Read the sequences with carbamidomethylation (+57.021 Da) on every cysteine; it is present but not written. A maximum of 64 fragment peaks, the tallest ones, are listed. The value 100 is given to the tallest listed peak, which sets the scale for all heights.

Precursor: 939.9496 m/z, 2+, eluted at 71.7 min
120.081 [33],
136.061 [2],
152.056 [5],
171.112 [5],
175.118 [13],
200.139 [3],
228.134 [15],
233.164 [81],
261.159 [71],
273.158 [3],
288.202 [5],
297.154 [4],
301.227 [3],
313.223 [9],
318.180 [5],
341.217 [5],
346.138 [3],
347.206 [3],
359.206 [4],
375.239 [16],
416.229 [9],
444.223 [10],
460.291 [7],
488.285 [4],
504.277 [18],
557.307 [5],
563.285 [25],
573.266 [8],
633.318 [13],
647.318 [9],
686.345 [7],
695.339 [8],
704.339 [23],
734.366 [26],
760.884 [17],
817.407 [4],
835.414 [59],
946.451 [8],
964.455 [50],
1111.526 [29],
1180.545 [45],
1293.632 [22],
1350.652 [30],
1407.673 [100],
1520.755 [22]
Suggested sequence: LFIGGLS(+79.97)FETTEESLR (0.99)
Precursor error: +1.8 ppm
Share of listed intensity explained: 85%
Backbone bonds with an ion: 10 of 15
Protein: Heterogeneous nuclear ribonucleoproteins A2/B1 (HNRNPA2B1, P22626)
Fragment ions:
- y(1) +R, 175.118
- y(2) +L, 288.202
- y(4) +ES, 504.277
- y(5) +E, 633.318
- y(6) +T, 734.366
- y(7) +T, 835.414
- y(8) +E, 964.455
- y(9) +F, 1111.526
- b(2) +LF, 261.159
- b(5) +IGG, 488.285
- y(7)-H2O, 817.407
- y(8)-H2O, 946.451
- y(10)-H3PO4, 1180.545
- y(11)-H3PO4, 1293.632
- y(11)-H3PO4++, 647.318
- y(12)-H3PO4, 1350.652
- y(13)-H3PO4, 1407.673
- y(13)-H3PO4++, 704.339
- y(14)-H3PO4, 1520.755
- y(14)-H3PO4++, 760.884
- a(2), 233.164
- a(5), 460.291
- internal IG, 171.112
- internal IGG, 228.134
- internal FIG, 318.180
- internal IGGL, 341.217
- imm. F, 120.081

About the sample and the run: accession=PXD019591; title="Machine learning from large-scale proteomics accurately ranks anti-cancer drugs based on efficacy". Derived from Homo sapiens. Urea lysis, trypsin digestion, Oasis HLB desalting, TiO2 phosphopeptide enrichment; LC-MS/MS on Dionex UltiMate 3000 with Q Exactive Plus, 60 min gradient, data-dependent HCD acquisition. Experimental condition: material: cancer cell line. The proteins were cleaved with trypsin. Measured on Q Exactive Plus.